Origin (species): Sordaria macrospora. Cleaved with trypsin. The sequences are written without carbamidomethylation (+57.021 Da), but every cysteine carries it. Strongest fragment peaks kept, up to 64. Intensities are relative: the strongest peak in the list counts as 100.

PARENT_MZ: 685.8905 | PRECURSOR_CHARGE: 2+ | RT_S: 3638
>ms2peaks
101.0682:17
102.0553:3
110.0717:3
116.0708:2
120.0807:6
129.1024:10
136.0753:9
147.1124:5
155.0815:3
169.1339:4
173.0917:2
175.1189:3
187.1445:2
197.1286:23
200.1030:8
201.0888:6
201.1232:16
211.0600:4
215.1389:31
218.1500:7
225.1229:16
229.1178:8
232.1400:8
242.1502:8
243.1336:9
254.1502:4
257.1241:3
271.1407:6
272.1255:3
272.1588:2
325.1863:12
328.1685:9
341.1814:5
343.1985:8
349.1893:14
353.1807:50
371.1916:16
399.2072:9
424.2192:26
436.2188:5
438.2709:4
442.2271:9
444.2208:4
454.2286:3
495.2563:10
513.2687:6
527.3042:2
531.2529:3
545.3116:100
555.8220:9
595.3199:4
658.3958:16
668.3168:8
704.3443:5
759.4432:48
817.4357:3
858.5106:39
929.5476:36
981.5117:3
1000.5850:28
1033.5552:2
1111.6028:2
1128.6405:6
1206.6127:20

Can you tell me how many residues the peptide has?
The peptide has 13 residues.

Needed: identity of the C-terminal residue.
K, lysine.

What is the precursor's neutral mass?
The value is 1369.766 Da, the product of (m/z − 1.00728) and 2.

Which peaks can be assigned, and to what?
y5 = 545.3116, b3-H2O = 353.1807, y7 = 759.4432, y8 = 858.5106, y9 = 929.5476, a2 = 215.1389, y10 = 1000.5850, b4-H2O = 424.2192, internal PV = 197.1286, b3 = 371.1916, y2-NH3 = 201.1232, b2-H2O = 225.1229, y6 = 658.3958, y3 = 349.1893, b5-H2O = 495.2563, y1-H2O = 129.1024, internal PVMA = 399.2072, internal PVM = 328.1685, y11-H2O^2 = 555.8220, b2 = 243.1336, b4 = 442.2271, internal QA = 200.1030, internal IQ = 242.1502, a3 = 343.1985, y2 = 218.1500, y11 = 1128.6405, b5 = 513.2687, internal QAA = 271.1407, y1 = 147.1124, internal PV-CO = 169.1339, internal AVT-H2O = 254.1502, a1 = 102.0553, internal AVT = 272.1588

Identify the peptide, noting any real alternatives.
1. EIQAAVTIPVMAK (prob. 0.99)

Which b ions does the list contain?
b2, b3, b4 and b5.

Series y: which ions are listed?
y1, y2, y3, y5, y6, y7, y8, y9, y10 and y11.

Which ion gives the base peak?
The ion at m/z 545.3116 is y5, corresponding to the last 5 residues (PVMAK), charge 1+.

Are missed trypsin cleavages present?
It has none.